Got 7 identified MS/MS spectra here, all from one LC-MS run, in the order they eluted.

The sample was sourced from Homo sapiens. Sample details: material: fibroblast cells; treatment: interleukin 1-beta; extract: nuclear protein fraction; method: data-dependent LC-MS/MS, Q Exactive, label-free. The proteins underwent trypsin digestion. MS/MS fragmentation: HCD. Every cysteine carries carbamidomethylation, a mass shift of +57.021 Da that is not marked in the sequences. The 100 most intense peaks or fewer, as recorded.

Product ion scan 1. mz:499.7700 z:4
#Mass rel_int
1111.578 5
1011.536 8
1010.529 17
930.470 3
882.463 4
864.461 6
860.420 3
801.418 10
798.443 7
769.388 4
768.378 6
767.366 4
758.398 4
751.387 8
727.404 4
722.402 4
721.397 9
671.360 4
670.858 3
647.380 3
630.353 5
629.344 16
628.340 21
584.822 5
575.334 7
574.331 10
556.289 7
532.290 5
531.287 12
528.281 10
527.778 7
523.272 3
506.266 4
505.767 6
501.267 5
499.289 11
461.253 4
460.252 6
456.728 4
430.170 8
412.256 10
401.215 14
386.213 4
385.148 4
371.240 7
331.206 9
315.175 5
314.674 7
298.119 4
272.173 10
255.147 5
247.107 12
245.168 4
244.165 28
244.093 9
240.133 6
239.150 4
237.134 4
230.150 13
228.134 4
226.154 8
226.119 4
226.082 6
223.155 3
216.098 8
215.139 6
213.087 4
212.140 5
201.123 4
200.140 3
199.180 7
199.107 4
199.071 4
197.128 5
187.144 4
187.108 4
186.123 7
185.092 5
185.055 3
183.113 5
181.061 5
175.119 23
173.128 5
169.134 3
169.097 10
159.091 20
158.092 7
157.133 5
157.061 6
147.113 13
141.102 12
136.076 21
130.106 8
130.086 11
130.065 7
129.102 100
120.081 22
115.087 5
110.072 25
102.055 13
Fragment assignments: 147.11 -> y1, 244.17 -> y2, 412.26 -> y4, 798.44 -> y8, 1010.53 -> y10, 505.77 -> y10++, 1111.58 -> y11, 556.29 -> y11++, 670.86 -> y13++, 727.40 -> y14++, 228.13 -> b2, 129.10 -> y1-H2O, 130.09 -> y1-NH3, 226.15 -> y2-H2O, 200.14 -> a2, 102.06 -> imm E, 159.09 -> imm W, 130.11 -> y1-H2O isotope, 245.17 -> y2 isotope, 506.27 -> y10++ isotope, 671.36 -> y13++ isotope, 1011.54 -> y10 isotope
Top candidate: INEWLTKTPDGNKSPAPK
Conf.: 99%
Bonds covered: 9 of 17

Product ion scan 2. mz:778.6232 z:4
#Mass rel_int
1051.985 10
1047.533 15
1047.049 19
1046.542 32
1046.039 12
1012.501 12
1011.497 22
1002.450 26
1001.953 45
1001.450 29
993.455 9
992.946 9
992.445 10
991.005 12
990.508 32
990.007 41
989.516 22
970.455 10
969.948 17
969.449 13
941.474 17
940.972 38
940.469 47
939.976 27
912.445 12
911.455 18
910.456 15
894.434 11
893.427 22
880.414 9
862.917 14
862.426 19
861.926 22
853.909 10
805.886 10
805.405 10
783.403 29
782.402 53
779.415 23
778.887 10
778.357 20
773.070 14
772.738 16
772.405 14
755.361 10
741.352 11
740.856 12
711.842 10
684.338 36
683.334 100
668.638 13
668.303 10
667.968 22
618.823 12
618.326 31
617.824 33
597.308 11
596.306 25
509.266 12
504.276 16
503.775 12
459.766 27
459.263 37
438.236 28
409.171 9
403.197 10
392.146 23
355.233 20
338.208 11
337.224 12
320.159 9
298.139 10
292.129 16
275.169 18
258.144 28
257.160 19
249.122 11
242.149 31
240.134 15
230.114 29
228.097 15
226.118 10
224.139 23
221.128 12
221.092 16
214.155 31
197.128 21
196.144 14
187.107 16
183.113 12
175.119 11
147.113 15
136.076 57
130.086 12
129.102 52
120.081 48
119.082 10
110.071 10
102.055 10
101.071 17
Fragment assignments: 147.11 -> y1, 275.17 -> y2, 438.24 -> y3, 509.27 -> y4, 596.31 -> y5, 683.33 -> y6, 782.40 -> y7, 910.46 -> y8, 1011.50 -> y9, 221.09 -> b2, 320.16 -> b3, 711.84 -> b12++, 755.36 -> b13++, 805.89 -> b14++, 1001.45 -> b17++, 667.97 -> b17+++, 129.10 -> y1-H2O, 130.09 -> y1-NH3, 257.16 -> y2-H2O, 258.14 -> y2-NH3, 893.43 -> y8-NH3, 992.45 -> b17-H2O++, 392.15 -> int FED, 409.17 -> int SSAY, 101.07 -> imm Q, 102.06 -> imm E, 120.08 -> imm F, 136.08 -> imm Y, 597.31 -> y5 isotope, 668.30 -> b17+++ isotope, 668.64 -> b17+++ 2nd isotope, 684.34 -> y6 isotope, 783.40 -> y7 isotope, 894.43 -> y8-NH3 isotope, 992.95 -> b17-H2O++ isotope, 993.46 -> b17-H2O++ 2nd isotope, 1001.95 -> b17++ isotope, 1002.45 -> b17++ 2nd isotope, 1012.50 -> y9 isotope
Top candidate: YGVQKDRM[+15.9949]DKNASTFEDVTQVSSAYQK
Conf.: 99%
Bonds covered: 15 of 26

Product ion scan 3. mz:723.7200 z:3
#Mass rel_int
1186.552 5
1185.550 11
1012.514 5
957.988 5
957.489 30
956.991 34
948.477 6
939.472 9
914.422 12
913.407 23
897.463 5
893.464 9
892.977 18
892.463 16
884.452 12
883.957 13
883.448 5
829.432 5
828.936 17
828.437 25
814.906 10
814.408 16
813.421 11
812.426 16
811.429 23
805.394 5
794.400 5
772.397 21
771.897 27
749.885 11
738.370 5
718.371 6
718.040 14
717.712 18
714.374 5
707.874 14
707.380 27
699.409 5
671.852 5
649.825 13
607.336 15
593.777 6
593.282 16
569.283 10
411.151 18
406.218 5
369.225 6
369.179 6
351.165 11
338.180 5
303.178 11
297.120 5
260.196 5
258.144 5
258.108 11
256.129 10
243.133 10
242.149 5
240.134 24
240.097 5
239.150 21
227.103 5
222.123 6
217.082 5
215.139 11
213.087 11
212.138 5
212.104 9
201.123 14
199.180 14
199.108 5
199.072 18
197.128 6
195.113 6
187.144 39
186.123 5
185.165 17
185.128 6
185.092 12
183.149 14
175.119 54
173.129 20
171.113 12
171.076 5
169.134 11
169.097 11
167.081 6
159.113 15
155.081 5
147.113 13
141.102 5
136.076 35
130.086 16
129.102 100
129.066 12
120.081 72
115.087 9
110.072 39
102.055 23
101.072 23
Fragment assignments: 175.12 -> y1, 607.34 -> y10++, 671.85 -> y11++, 707.38 -> y12++, 771.90 -> y13++, 828.44 -> y14++, 892.46 -> y15++, 956.99 -> y16++, 883.96 -> y15-NH3++, 948.48 -> y16-NH3++, 1012.51 -> y17-NH3++, 239.15 -> b2-H2O, 240.13 -> b2-NH3, 120.08 -> b2-H2O++, 369.18 -> b3-NH3, 185.09 -> b3-NH3++, 738.37 -> b6-H2O, 569.28 -> b10-H2O++, 101.07 -> a1, 717.71 -> precursor-H2O+++, 102.06 -> imm E, 718.04 -> precursor-H2O+++ isotope, 718.37 -> precursor-H2O+++ 2nd isotope, 772.40 -> y13++ isotope, 828.94 -> y14++ isotope, 829.43 -> y14++ 2nd isotope, 884.45 -> y15-NH3++ isotope, 957.49 -> y16++ isotope, 957.99 -> y16++ 2nd isotope
Top candidate: QKEQLEAEAQALRQELER
Conf.: 90%
Bonds covered: 8 of 17

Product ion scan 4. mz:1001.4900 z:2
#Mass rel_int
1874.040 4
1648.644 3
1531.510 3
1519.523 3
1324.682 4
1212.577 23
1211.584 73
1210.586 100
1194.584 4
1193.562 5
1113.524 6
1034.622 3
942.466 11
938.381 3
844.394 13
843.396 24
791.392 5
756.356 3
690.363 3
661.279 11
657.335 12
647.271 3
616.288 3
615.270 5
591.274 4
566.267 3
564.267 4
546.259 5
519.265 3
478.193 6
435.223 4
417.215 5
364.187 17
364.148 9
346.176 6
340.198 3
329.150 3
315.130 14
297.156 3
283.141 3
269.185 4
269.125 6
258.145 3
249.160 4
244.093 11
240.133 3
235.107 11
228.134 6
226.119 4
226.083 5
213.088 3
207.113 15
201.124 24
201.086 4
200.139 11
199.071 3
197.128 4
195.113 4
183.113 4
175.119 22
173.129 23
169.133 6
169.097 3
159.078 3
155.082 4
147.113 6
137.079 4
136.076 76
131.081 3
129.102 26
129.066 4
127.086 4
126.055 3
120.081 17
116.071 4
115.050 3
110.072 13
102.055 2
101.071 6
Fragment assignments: 175.12 -> y1, 657.34 -> y5, 843.40 -> y7, 942.47 -> y8, 1113.52 -> y10, 1210.59 -> y11, 201.12 -> b2, 364.19 -> b3, 435.22 -> b4, 564.27 -> b5, 791.39 -> b7, 1193.56 -> y11-NH3, 183.11 -> b2-H2O, 346.18 -> b3-H2O, 417.22 -> b4-H2O, 546.26 -> b5-H2O, 661.28 -> b6-NH3, 173.13 -> a2, 127.09 -> int PG-CO, 155.08 -> int PG, 200.14 -> int NL-CO, 201.09 -> int AE, 207.11 -> int YA-CO, 226.08 -> int EN-H2O, 228.13 -> int NL, 235.11 -> int YA, 244.09 -> int EN, 269.13 -> int PGN, 315.13 -> int AEN, 364.15 -> int YAE, 478.19 -> int YAEN, 102.06 -> imm E, 120.08 -> imm F, 136.08 -> imm Y, 137.08 -> imm Y isotope, 844.39 -> y7 isotope, 1211.58 -> y11 isotope
Top candidate: SLYAENLPGNVGEFTAYR selected as M+1
Conf.: 90%
Bonds covered: 10 of 17

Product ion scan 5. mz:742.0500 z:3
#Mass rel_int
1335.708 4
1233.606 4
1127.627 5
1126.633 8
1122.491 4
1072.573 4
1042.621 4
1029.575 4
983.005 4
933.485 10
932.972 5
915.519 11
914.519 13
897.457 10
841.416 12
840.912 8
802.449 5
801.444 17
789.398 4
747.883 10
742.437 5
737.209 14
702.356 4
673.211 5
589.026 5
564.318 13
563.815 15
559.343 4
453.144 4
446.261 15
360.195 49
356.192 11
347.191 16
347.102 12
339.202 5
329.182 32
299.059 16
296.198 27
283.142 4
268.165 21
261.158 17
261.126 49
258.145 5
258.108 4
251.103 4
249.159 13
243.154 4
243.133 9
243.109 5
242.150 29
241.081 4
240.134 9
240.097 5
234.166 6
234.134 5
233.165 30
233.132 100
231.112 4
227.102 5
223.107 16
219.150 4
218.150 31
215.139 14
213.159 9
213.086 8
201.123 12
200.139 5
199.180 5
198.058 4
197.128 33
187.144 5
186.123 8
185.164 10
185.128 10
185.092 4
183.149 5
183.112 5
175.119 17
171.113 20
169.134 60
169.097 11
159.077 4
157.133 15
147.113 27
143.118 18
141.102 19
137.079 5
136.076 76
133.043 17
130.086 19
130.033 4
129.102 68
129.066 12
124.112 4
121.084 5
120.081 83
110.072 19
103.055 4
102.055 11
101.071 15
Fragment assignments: 147.11 -> y1, 218.15 -> y2, 347.19 -> y3, 446.26 -> y4, 559.34 -> y5, 801.44 -> y7, 914.52 -> y8, 1042.62 -> y9, 747.88 -> y12++, 840.91 -> y14++, 897.46 -> y15++, 932.97 -> y16++, 261.13 -> b2, 360.20 -> b3, 129.10 -> y1-H2O, 130.09 -> y1-NH3, 200.14 -> y2-H2O, 201.12 -> y2-NH3, 329.18 -> y3-H2O, 197.13 -> b2-CH4SO, 296.20 -> b3-CH4SO, 233.13 -> a2, 242.15 -> int ALG, 347.10 -> int GEC, 356.19 -> int LNQ, 453.14 -> int ECY, 101.07 -> imm Q, 102.06 -> imm E, 133.04 -> imm C(cam), 136.08 -> imm Y, 137.08 -> imm Y isotope, 234.13 -> a2 isotope, 243.15 -> int ALG isotope, 802.45 -> y7 isotope, 841.42 -> y14++ isotope, 915.52 -> y8 isotope
Top candidate: M[+15.9949]LVALGECYEKLNQLVEAK
Conf.: 99%
Bonds covered: 13 of 18

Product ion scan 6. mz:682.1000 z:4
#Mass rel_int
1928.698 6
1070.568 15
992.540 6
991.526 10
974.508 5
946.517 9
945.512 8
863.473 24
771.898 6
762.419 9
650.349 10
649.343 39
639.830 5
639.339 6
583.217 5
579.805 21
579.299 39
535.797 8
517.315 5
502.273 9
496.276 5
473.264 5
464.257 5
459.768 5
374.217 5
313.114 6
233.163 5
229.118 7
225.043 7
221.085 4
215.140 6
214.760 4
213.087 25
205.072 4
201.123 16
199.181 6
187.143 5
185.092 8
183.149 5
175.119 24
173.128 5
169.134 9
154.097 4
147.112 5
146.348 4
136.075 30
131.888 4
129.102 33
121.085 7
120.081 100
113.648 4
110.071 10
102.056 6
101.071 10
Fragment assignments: 175.12 -> y1, 374.22 -> y3, 502.27 -> y4, 649.34 -> y5, 762.42 -> y6, 863.47 -> y7, 991.53 -> y8, 496.28 -> y8++, 945.51 -> b8, 473.26 -> b8++, 579.30 -> b10++, 974.51 -> y8-NH3, 464.26 -> b8-H2O++, 185.09 -> int PD-CO, 187.14 -> int TL-CO, 201.12 -> int VE-CO, 213.09 -> int PD, 215.14 -> int TL, 229.12 -> int VE, 101.07 -> imm Q, 102.06 -> imm E, 120.08 -> imm F, 121.09 -> imm F isotope, 579.81 -> b10++ isotope, 650.35 -> y5 isotope, 946.52 -> b8 isotope
Top candidate: RIKVEDGFPDFQDSVQTLFQQAR selected as M+1
Conf.: 90%
Bonds covered: 9 of 22

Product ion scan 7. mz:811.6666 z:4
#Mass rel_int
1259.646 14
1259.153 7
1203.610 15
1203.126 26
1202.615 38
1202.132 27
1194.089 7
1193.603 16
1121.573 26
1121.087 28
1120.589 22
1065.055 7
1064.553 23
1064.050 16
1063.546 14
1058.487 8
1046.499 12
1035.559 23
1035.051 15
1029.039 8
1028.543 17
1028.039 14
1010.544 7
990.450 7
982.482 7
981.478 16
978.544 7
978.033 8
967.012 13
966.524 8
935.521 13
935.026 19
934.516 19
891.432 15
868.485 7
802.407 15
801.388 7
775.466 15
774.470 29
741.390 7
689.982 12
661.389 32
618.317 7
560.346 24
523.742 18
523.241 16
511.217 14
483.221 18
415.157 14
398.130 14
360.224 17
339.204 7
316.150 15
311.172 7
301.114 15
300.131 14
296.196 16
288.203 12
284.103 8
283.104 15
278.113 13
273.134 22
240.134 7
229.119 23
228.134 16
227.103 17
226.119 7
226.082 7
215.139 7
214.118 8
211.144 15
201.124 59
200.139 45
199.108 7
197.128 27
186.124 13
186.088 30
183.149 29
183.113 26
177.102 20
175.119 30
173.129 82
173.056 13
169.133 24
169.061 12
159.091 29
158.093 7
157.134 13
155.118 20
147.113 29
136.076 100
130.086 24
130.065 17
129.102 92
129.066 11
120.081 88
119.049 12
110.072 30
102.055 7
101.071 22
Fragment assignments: 147.11 -> y1, 360.22 -> y3, 560.35 -> y5, 661.39 -> y6, 774.47 -> y7, 1028.04 -> y17++, 1063.55 -> y18++, 1120.59 -> y19++, 1202.13 -> y20++, 201.12 -> b2, 129.10 -> y1-H2O, 130.09 -> y1-NH3, 1193.60 -> y20-NH3++, 183.11 -> b2-H2O, 296.20 -> b3-H2O, 173.13 -> a2, 300.13 -> int GQN, 301.11 -> int DGQ, 316.15 -> int SLD, 415.16 -> int DGQN, 101.07 -> imm Q, 120.08 -> imm F, 136.08 -> imm Y, 775.47 -> y7 isotope, 1028.54 -> y17++ isotope, 1029.04 -> y17++ 2nd isotope, 1064.05 -> y18++ isotope, 1064.55 -> y18++ 2nd isotope, 1065.06 -> y18++ 3rd isotope, 1121.09 -> y19++ isotope
Top candidate: LSLDGQNIYNACCTLRIDFSKLTSLNVK
Conf.: 90%
Bonds covered: 10 of 27